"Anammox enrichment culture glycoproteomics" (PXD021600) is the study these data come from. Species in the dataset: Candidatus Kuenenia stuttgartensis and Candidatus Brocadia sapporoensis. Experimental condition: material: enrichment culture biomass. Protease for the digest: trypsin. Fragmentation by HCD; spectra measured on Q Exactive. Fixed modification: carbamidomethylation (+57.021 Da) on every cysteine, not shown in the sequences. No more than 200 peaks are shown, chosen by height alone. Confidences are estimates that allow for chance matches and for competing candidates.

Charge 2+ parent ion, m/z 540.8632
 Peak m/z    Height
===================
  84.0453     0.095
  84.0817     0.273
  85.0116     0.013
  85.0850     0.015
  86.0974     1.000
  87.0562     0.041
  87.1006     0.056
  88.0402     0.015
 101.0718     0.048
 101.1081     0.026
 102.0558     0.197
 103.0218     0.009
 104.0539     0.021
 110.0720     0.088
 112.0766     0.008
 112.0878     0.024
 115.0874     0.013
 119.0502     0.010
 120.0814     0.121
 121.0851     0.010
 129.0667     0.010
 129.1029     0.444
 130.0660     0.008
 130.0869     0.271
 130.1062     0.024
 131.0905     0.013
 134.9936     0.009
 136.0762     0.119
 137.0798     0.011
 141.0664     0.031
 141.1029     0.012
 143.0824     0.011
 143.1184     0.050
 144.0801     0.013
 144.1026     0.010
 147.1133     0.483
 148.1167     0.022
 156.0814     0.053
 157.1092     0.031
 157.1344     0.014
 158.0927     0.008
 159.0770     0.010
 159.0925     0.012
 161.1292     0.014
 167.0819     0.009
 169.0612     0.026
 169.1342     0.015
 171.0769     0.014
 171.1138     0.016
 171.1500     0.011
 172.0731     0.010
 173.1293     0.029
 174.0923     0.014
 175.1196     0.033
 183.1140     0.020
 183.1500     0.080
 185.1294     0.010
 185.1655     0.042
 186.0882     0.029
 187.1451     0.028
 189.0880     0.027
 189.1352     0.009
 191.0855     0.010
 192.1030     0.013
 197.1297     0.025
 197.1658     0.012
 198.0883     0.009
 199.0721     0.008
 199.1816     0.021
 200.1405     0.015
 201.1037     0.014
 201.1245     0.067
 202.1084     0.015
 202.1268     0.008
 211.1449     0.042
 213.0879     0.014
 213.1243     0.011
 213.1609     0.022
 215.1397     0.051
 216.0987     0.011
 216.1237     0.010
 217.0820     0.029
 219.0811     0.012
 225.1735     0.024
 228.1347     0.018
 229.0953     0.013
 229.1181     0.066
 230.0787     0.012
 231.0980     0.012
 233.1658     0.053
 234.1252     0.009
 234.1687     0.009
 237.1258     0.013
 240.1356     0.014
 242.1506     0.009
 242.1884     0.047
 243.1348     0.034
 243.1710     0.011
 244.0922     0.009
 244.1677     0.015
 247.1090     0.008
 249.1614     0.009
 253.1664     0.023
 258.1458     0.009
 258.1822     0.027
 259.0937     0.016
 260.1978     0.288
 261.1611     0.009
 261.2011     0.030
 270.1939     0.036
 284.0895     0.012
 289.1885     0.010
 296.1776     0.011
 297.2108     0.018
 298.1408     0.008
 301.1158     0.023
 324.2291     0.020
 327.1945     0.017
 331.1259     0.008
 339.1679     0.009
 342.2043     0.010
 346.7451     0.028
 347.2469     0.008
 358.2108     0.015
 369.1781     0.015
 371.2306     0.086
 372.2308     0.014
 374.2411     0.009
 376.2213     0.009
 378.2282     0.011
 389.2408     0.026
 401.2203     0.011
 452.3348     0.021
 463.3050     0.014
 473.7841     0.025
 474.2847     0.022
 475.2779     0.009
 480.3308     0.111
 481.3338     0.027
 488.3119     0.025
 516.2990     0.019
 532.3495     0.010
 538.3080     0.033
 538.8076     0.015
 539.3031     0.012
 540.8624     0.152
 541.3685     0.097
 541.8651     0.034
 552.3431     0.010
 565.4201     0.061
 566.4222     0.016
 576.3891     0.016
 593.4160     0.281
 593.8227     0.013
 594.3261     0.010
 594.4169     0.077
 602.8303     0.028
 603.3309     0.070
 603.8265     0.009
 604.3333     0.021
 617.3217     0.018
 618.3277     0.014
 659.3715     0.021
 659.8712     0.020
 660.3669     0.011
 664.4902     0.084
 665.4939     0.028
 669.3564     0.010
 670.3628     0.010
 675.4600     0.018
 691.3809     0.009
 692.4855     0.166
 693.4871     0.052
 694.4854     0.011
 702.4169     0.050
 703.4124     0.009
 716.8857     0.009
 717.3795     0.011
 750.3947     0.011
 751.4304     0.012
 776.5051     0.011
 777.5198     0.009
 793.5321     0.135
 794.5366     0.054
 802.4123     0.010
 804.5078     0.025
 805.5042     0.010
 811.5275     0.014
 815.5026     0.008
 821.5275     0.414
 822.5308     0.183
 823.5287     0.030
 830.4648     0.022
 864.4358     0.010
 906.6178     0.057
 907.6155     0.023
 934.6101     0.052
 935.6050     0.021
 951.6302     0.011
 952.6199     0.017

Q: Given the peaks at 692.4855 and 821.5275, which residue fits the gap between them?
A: A gap of 129.0420 fits glutamate (E), residue mass 129.0426.

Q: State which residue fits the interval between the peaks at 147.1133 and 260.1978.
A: Measured gap 113.0845 versus residue mass 113.0841: a match to leucine or isoleucine (L/I).

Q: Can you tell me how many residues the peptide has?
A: The peptide has 9 residues.

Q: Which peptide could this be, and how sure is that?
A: RLPLIVELK [99%]

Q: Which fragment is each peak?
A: 147.11 is y1 +K; 260.20 is y2 +L; 389.24 is y3 +E; 488.31 is y4 +V; 811.53 is y7 +PLI; 270.19 is b2 +RL; 480.33 is b4 +PL; 593.42 is b5 +I; 297.21 is b5++; 692.49 is b6 +V; 346.75 is b6++; 821.53 is b7 +E; 934.61 is b8 +L; 129.10 is y1-H2O; 130.09 is y1-NH3; 242.19 is y2-H2O; 243.17 is y2-NH3; 371.23 is y3-H2O; 253.17 is b2-NH3; 463.31 is b4-NH3; 576.39 is b5-NH3; 675.46 is b6-NH3; 804.51 is b7-NH3; 452.33 is a4; 565.42 is a5; 664.49 is a6; 793.53 is a7; 906.62 is a8; 532.35 is precursor-NH3++; 540.86 is precursor++; 183.15 is internal LP-CO; 185.17 is internal IV-CO; 201.12 is internal VE-CO; 211.14 is internal LP; 213.16 is internal IV; 215.14 is internal EL-CO; 229.12 is internal VE; 243.13 is internal EL; 324.23 is internal LPL; 342.20 is internal IVE; 552.34 is internal PLIVE; 84.05 is immonium E-H2O; 84.08 is immonium K-NH3; 86.10 is immonium L/I; 101.11 is immonium K; 102.06 is immonium E; 112.09 is immonium R-NH3; 85.09 is immonium K-NH3 M+1; 87.10 is immonium L/I M+1; 130.11 is y1-H2O M+1; 131.09 is y1-NH3 M+1; 148.12 is y1 M+1; 202.13 is internal VE-CO M+1; 261.20 is y2 M+1; 347.25 is b6++ M+1; 372.23 is y3-H2O M+1; 481.33 is b4 M+1; 541.37 is precursor++ M+1; 541.87 is precursor++ M+2; 566.42 is a5 M+1; 594.42 is b5 M+1; 665.49 is a6 M+1; 693.49 is b6 M+1; 694.49 is b6 M+2; 794.54 is a7 M+1; 805.50 is b7-NH3 M+1; 822.53 is b7 M+1; 823.53 is b7 M+2; 907.62 is a8 M+1; 935.61 is b8 M+1

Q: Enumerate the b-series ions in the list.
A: b2, b4, b5, b6, b7 and b8.

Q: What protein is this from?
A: DUF1318 domain-containing protein (KsCSTR_46470, A0A2C9CJF3, Kuenenia stuttgartiensis), residues 39 to 47 (shared; other genes: 1).